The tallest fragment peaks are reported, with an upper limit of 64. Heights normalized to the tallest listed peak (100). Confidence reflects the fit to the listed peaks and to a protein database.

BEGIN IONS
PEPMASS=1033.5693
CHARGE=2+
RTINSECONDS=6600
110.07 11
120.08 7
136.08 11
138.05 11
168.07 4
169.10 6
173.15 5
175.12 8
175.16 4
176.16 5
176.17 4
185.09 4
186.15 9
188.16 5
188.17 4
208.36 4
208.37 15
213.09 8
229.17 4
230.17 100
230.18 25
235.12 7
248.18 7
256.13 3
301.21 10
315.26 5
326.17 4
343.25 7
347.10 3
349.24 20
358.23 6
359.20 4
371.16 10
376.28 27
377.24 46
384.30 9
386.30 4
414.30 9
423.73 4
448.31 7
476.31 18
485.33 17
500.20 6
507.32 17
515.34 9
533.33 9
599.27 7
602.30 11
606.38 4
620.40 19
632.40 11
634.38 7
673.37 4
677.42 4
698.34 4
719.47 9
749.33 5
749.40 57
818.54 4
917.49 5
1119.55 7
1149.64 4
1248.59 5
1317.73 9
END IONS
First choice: [+229.1629]-FVGTDPASDEVVLMK[+229.1629]
How sure: 99%
Also possible: -
PTMs: a TMT 6/10/11-plex tag on the N-terminus and a TMT 6/10/11-plex tag on K15
Chemical formula: C87[13C]8H154N18[15N]2O28S
Precursor error: +3.3 ppm
Cleavages seen: 12 of 14
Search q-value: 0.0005
Assigned peaks: 120.08 Imm-F; 230.17 tag ion; 256.13 int. PAS; 349.24 a1; 371.16 int. GTDP; 376.28 y1; 377.24 b1; 448.31 a2; 476.31 b2; 500.20 int. PASDE; 507.32 y2; 533.33 b3; 599.27 int. PASDEV; 606.38 a4; 620.40 y3; 634.38 b4; 719.47 y4; 749.40 b5; 818.54 y5; 917.49 b7; 1119.55 b9; 1149.64 y8; 1248.59 b10; 1317.73 y10

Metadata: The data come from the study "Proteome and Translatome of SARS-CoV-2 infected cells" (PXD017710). The specimen is from Homo sapiens. The sample: run type: fraction series; material: cells; fraction: 4. The digesting enzyme was trypsin. Instrument and fragmentation method: Q Exactive HF, HCD.